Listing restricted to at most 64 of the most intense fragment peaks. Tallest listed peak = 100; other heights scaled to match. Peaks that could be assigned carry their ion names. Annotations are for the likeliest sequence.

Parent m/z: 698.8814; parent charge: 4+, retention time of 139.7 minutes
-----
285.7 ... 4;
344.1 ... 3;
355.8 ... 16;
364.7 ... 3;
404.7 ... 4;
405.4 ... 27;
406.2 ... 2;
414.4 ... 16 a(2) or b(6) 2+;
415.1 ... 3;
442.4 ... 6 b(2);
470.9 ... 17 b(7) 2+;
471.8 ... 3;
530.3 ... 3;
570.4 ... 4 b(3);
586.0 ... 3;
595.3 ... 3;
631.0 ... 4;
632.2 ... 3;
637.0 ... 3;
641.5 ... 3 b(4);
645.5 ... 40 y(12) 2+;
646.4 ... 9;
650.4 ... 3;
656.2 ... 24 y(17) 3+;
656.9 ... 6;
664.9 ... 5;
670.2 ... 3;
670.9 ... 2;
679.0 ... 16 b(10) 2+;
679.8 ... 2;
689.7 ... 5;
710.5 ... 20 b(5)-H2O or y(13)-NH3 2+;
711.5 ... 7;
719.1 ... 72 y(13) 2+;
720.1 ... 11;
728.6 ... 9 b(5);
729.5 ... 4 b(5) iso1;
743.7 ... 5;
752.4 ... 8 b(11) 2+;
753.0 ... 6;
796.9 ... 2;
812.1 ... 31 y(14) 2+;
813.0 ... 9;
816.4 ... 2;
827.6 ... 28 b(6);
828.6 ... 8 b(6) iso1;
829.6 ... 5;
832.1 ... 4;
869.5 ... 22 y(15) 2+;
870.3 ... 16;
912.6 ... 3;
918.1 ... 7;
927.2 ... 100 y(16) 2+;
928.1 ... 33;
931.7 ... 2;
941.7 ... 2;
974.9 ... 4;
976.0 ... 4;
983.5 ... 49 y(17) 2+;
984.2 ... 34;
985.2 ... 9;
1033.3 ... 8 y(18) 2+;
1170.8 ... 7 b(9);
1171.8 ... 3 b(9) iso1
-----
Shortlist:
1. [+229.1629]-VLQASVLDDWFPLQGGQGQVHLR (very likely)
Mods: a TMT 6/10/11-plex tag on the N-terminus | Formula: C124[13C]4H199N34[15N]O35 | Mass error: -0.3 ppm | Protein's organism: Homo sapiens | Stretches of unproven order: V1-L2, P12-R23

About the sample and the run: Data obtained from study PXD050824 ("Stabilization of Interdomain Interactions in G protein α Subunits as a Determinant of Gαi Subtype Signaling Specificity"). Origin (species): Homo sapiens. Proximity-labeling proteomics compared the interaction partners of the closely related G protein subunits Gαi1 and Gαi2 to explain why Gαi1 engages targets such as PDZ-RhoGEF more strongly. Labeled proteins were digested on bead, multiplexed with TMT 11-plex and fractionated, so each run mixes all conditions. The peptides result from digestion with trypsin. Setup: Orbitrap Fusion, CID. Expect fragment mass errors of up to 0.5 m/z.